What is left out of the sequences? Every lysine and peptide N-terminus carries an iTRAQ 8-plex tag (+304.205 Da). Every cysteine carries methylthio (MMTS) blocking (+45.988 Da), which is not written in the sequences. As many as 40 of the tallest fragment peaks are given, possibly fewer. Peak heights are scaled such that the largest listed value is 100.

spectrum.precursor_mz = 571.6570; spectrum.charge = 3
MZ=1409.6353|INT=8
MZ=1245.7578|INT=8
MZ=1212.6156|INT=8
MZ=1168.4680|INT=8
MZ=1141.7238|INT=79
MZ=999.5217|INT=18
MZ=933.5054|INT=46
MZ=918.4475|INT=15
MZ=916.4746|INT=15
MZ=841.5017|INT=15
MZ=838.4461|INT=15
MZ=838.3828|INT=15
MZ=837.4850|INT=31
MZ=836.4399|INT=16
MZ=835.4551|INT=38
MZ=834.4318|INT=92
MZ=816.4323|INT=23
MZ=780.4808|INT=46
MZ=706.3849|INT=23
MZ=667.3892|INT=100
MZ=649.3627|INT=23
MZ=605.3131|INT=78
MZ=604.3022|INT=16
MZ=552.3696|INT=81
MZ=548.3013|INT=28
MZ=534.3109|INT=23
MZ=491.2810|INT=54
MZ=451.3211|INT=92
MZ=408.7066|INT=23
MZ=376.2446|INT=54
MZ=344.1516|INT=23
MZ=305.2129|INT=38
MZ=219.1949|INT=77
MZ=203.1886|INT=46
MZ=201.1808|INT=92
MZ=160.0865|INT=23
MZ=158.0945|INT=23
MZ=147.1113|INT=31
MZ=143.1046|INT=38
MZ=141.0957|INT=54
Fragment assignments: 305.2129 is intact tag, 451.3211 is y1, 491.2810 is b2, 548.3013 is b3, 552.3696 is y2, 667.3892 is y3, 780.4808 is y4, 834.4318 is b6, 916.4746 is b7-17, 933.5054 is b7
Top hit: ADGGTQVIDTK
Confidence in the match: firm, 99%
Other candidates: none in contention
Chemical formula: C59[13C]14H125N19[15N]2O25
Calculated monoisotopic mass: 1711.9566 Da
Share of listed intensity explained: 39%
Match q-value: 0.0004
Taxon: Homo sapiens
Measured neutral mass: 1711.949 Da
Order not fixed by the main ion series: A1-D2, G4-Q6

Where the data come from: Species: Homo sapiens. Sample details: strain: Calu-3; material: cells. The protein sample was treated with trypsin for digestion. Mass spectrometer: TripleTOF 5600.